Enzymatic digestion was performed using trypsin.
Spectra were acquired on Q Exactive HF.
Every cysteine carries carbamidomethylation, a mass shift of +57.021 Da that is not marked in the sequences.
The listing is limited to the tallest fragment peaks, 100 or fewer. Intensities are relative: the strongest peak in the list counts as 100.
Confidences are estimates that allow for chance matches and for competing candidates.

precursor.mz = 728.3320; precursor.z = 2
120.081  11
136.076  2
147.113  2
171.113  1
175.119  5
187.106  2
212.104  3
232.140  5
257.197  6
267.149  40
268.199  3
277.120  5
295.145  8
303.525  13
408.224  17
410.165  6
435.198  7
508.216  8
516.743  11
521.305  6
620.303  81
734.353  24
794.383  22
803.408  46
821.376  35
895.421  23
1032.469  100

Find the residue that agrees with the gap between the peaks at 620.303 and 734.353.
The separation is 114.050, consistent with asparagine (N) at residue mass 114.043.

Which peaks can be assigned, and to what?
120.08 is immonium F, 147.11 is y1, 187.11 is y2-NH3, 212.10 is internal-PN, 267.15 is a2, 277.12 is internal-FE, 295.15 is b2, 408.22 is y4, 516.74 is y10 2+, 620.30 is y6, 734.35 is y7, 821.38 is y8, 1032.47 is y10

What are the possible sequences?
- FFEPNSNPDFGGK: very high, 99%

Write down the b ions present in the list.
b2.